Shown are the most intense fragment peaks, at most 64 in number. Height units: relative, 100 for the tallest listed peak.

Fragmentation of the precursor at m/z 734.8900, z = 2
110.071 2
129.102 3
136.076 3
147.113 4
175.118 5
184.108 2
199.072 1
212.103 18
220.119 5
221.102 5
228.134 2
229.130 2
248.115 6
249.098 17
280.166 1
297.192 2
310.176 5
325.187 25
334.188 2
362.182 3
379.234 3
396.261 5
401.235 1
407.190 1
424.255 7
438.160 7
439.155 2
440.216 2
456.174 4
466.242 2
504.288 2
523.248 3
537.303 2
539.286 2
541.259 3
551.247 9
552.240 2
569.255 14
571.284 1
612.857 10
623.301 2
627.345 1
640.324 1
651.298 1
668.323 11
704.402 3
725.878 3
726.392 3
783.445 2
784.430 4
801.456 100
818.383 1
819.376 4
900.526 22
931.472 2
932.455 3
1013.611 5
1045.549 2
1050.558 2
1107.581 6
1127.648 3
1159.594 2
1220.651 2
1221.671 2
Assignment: EDPNLVPSISNKR (prob. 99%)
Mods: none; Error: -1.8 ppm; Matched intensity: 70%; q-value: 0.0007; Protein: Cytochrome c oxidase subunit 5B, mitochondrial (COX5B, P10606); Protein positions: 75-87; Taxon: Homo sapiens; Measured neutral mass: 1467.765 Da
Annotation: 175.118 -> y1; 184.108 -> int PN-28; 212.103 -> int PN; 228.134 -> int NL; 325.187 -> int PNL; 401.235 -> y7^2+; 424.255 -> int PNLV; 438.160 -> b4-18; 440.216 -> int DPNL; 456.174 -> b4; 504.288 -> y4; 541.259 -> a5; 551.247 -> b5-18; 569.255 -> b5; 612.857 -> y11^2+; 627.345 -> int PSISNK; 651.298 -> b6-17; 668.323 -> b6; 704.402 -> y6; 725.878 -> precursor-18^2+; 783.445 -> y7-18; 784.430 -> y7-17; 801.456 -> y7; 900.526 -> y8; 1013.611 -> y9; 1127.648 -> y10

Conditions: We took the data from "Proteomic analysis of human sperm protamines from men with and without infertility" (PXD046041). The specimen is from Homo sapiens. Experimental condition: material: sperm; extract: acid-extracted protamines, gel bands of protamine 1 and 2. Protease: trypsin. MS/MS acquired on Orbitrap Fusion Lumos.